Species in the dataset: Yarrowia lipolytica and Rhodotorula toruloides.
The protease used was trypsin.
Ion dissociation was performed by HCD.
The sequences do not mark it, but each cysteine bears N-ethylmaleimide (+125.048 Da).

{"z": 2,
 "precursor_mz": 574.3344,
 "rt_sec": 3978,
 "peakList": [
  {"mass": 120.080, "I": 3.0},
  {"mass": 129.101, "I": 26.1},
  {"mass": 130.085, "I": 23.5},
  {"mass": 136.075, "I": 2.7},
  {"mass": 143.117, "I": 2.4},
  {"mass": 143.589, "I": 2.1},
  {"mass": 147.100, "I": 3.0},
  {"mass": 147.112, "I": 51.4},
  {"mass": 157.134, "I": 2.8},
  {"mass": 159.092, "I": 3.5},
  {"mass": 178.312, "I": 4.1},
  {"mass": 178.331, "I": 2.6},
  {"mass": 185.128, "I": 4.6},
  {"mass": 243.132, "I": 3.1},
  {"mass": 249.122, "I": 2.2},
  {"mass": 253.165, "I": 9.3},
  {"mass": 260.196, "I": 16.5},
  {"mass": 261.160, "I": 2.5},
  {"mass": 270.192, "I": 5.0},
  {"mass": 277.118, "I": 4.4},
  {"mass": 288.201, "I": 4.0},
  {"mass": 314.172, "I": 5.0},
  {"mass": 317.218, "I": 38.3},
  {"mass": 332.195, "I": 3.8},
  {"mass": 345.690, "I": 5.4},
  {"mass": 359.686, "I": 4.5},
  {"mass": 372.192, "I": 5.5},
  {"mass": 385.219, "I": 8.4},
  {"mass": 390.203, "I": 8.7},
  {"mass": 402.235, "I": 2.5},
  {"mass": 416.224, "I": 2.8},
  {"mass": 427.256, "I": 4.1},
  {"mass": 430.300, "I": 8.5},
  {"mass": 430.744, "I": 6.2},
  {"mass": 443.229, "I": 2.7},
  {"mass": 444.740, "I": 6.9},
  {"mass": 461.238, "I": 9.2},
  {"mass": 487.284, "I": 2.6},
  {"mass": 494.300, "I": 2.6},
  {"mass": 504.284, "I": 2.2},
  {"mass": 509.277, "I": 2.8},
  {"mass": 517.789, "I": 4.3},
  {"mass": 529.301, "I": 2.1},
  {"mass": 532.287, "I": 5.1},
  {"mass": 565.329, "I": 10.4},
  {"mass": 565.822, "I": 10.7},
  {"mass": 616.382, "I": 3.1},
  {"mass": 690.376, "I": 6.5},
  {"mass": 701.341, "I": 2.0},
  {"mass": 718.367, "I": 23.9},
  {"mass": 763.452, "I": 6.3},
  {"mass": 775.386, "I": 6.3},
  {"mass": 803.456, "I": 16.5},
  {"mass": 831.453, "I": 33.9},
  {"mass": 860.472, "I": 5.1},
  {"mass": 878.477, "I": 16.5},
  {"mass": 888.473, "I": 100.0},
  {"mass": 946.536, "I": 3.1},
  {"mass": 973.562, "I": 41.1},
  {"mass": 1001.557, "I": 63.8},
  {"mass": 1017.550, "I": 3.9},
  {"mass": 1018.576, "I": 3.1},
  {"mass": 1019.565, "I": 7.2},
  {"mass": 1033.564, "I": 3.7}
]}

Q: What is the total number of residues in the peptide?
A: Residue count: 9.

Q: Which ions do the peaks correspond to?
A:
120.080 Imm-F
129.101 y1-H2O
130.085 y1-NH3
147.112 y1
159.092 Imm-W
253.165 b2-NH3
260.196 y2
270.192 b2
317.218 y3
359.686 b5^2
385.219 b3
416.224 b6^2
430.300 y4
444.740 b7^2
509.277 y8-NH3^2
517.789 y8^2
532.287 b4
565.329 precursor-H2O^2
565.822 precursor-NH3^2
616.382 y5
690.376 a5
701.341 b5-NH3
718.367 b5
763.452 y6
803.456 a6
831.453 b6
860.472 y7-H2O
878.477 y7
888.473 b7
973.562 a8
1001.557 b8
1017.550 y8-NH3

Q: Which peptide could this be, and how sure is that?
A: IRDFWLGLK, 99%

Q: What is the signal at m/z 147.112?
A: mz=147.112; ion=y1; description=the last residue (K), charge 1+

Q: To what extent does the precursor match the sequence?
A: Expected m/z 574.3348; deviation -0.6 ppm.

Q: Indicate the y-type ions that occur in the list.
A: y1, y2, y3, y4, y5, y6, y7 and y8.

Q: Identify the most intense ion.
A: m/z 888.473 represents b7, namely the first 7 residues (IRDFWLG), charge 1+.